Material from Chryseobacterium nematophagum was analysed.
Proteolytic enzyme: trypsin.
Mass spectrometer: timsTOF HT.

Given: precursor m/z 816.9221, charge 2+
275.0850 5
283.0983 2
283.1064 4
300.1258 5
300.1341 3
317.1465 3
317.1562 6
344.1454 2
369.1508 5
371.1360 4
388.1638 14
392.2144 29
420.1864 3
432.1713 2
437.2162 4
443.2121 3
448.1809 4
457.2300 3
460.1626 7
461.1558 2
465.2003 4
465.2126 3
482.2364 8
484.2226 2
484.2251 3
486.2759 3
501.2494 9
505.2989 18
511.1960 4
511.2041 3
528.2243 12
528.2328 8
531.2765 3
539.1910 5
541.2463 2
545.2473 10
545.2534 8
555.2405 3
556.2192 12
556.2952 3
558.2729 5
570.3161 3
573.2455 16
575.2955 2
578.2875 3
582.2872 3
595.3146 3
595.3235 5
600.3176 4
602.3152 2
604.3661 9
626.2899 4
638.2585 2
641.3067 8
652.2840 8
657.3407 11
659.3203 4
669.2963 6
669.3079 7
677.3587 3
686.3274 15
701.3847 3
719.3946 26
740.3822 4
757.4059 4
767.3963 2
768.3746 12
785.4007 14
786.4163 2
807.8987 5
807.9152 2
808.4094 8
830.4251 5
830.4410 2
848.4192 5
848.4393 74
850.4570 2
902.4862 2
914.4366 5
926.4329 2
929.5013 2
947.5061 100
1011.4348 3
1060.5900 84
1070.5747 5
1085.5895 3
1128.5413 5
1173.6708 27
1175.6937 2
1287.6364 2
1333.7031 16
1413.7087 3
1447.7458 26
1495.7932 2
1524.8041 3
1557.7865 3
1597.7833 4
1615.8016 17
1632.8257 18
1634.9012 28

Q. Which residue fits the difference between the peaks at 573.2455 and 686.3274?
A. Between the peaks lies a gap of 113.0819, matching leucine or isoleucine (L/I), for which the residue mass is 113.0841.

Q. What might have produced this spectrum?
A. GQNC(+57.02)LLVEDVITSGK
Confidence: very high, 99%

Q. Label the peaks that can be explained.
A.
m/z 947.5061: y9
m/z 1060.5900: y10
m/z 848.4393: y8
m/z 392.2144: y4
m/z 1173.6708: y11
m/z 1447.7458: y13
m/z 719.3946: y7
m/z 505.2989: y5
m/z 1632.8257: precursor
m/z 1333.7031: y12
m/z 573.2455: b5
m/z 686.3274: b6
m/z 388.1638: NC(+57.02)L internal
m/z 785.4007: b7
m/z 556.2192: b5-NH3
m/z 768.3746: b7-NH3
m/z 604.3661: y6
m/z 501.2494: NC(+57.02)LL internal
m/z 808.4094: precursor-NH3^2+
m/z 545.2534: a5
m/z 460.1626: b4
m/z 669.3079: b6-NH3
m/z 830.4251: y8-H2O
m/z 914.4366: b8
m/z 1128.5413: b10
m/z 757.4059: a7
m/z 283.1064: b3-NH3
m/z 1557.7865: y14-H2O
m/z 701.3847: y7-H2O
m/z 457.2300: LVED internal
m/z 486.2759: C(+57.02)LLV internal
m/z 300.1341: b3
m/z 443.2121: VEDV internal
m/z 555.2405: b5-H2O
m/z 807.9152: precursor-H2O^2+
m/z 929.5013: y9-H2O
m/z 344.1454: VED internal
m/z 767.3963: b7-H2O

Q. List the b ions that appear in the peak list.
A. b3, b4, b5, b6, b7, b8 and b10.

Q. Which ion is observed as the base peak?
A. The peak at m/z 947.5061 is y9: the last 9 residues (VEDVITSGK), charge 1+.

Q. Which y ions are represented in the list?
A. y4, y5, y6, y7, y8, y9, y10, y11, y12 and y13.

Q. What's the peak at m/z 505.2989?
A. m/z: 505.2989 | Ion: y5 | Description: the last 5 residues (ITSGK), charge 1+